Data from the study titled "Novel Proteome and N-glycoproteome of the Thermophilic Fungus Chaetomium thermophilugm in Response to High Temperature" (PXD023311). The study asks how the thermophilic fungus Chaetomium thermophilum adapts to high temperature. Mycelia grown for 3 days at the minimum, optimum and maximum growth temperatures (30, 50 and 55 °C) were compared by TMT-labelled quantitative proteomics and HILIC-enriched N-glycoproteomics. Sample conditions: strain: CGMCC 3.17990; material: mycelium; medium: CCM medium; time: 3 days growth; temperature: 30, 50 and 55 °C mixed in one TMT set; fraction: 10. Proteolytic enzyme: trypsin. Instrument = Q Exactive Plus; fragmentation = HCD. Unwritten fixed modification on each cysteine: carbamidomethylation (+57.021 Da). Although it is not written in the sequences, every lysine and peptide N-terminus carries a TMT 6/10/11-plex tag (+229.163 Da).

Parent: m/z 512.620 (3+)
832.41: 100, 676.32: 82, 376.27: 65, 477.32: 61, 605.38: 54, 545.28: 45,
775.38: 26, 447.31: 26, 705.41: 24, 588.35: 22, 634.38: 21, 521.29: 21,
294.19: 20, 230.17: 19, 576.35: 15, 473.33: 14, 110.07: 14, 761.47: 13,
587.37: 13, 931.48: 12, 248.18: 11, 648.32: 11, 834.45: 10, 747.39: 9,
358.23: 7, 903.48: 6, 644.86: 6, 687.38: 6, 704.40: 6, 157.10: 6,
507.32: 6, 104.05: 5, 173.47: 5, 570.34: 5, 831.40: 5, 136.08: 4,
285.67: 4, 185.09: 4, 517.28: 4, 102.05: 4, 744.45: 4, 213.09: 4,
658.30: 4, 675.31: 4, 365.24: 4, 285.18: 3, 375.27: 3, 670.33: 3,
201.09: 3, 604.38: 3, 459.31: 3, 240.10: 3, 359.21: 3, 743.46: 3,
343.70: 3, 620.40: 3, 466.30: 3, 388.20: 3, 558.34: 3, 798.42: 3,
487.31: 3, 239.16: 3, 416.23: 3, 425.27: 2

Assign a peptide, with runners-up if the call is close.
EGEMVGVQTK, probability 99%

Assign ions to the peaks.
| m/z | ion |
|---|---|
| 102.05 | Imm-E |
| 104.05 | Imm-M |
| 157.10 | int(VG) |
| 230.17 | whole tag |
| 239.16 | y2++ |
| 294.19 | y3-H2O++ |
| 359.21 | b1+ |
| 376.27 | y1+ |
| 416.23 | b2+ |
| 459.31 | y2-H2O+ |
| 477.32 | y2+ |
| 517.28 | a3+ |
| 545.28 | b3+ |
| 587.37 | y3-H2O+ |
| 588.35 | y3-NH3+ |
| 605.38 | y3+ |
| 648.32 | a4+ |
| 658.30 | b4-H2O+ |
| 676.32 | b4+ |
| 743.46 | y5-H2O+ |
| 744.45 | y5-NH3+ |
| 747.39 | a5+ |
| 761.47 | y5+ |
| 775.38 | b5+ |
| 832.41 | b6+ |
| 903.48 | a7+ |
| 931.48 | b7+ |

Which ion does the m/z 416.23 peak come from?
m/z 416.23 corresponds to b2+, i.e. the first 2 residues (EG), charge 1+.

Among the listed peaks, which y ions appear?
y1, y2, y3 and y5.

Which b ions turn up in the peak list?
b1, b2, b3, b4, b5, b6 and b7.

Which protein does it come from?
Mitochondrial fission 1 protein (CTHT_0030000, G0S8I4, Chaetomium thermophilum), residues 29 to 38.